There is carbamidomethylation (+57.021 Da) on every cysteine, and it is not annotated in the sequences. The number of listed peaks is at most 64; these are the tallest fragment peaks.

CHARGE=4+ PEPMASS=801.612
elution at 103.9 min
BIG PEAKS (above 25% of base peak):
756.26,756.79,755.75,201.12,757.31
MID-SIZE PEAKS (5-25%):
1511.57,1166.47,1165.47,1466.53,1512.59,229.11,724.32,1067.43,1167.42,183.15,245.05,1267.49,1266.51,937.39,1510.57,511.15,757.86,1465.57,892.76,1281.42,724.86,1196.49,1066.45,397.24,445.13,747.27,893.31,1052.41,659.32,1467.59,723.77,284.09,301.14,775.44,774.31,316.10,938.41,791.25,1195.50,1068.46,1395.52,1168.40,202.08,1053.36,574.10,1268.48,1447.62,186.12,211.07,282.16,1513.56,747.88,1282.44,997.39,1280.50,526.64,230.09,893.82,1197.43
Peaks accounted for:
201.12	a2+
211.07	b2-H2O+
229.11	b2+
282.16	b3-H2O+
397.24	y3+
511.15	b5-H2O+
659.32	y5+
755.75	y12++
774.31	y6+
791.25	b15++
892.76	y23+++
937.39	y7+
938.41	y7+ iso1
1066.45	y8+
1195.50	y9+
1266.51	y10+
1280.50	y22-H2O++
1510.57	y12+
Candidate peptides:
* EVANDPAGPHNEYEGIPM(ox)AEEYDYVHLK (confidence 90%)
Modifications: oxidation on M18 | Chemical formula: C141H203N35O49S | Theoretical neutral mass: 3202.4190 Da | Matched intensity: 28% | Backbone bonds with an ion: 11 of 27 | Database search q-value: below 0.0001 | Neutral mass: 3202.419 Da

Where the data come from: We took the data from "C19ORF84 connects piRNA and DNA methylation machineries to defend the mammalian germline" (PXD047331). Sample from Mus musculus. The enzyme used for digestion was trypsin. The spectra come from Orbitrap Fusion Lumos, and fragmentation was by HCD. Low-resolution MS/MS; allow 0.5 m/z on fragment masses.